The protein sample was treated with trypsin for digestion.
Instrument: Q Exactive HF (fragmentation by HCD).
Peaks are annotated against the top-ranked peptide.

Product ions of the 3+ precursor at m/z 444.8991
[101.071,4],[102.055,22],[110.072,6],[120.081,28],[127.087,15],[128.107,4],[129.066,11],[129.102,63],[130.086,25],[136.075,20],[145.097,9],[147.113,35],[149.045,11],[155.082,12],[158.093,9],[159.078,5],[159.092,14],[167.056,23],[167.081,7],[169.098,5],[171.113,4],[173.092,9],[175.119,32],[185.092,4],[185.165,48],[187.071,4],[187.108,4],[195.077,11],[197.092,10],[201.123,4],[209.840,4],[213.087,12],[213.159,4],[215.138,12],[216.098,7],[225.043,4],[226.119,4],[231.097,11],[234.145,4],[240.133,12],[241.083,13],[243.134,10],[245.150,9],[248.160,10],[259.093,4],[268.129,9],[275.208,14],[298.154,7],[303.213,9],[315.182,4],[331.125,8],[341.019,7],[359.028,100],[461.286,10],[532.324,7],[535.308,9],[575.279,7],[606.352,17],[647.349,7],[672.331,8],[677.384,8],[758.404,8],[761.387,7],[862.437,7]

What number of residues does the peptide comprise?
A total of 11 residues.

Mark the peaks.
{"147.113": "y1 +K", "275.208": "y2 +K", "461.286": "y3 +W", "532.324": "y4 +A", "647.349": "y5 +D", "761.387": "y6 +N", "862.437": "y7 +T", "213.159": "b2 +VI", "129.102": "y1-H2O", "130.086": "y1-NH3", "185.165": "a2", "331.125": "TND internal", "102.055": "immonium E", "159.092": "immonium W"}

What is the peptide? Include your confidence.
VIEETNDAWKK
Estimated confidence: firm, 99%

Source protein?
inorganic diphosphatase (PTTT1_LOCUS15833, A0A8J9S6N0), residues 165 to 175.

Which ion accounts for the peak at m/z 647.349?
The signal at m/z 647.349 corresponds to y5, namely the last 5 residues (DAWKK), charge 1+.

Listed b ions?
b2.

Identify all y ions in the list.
y1, y2, y3, y4, y5, y6 and y7.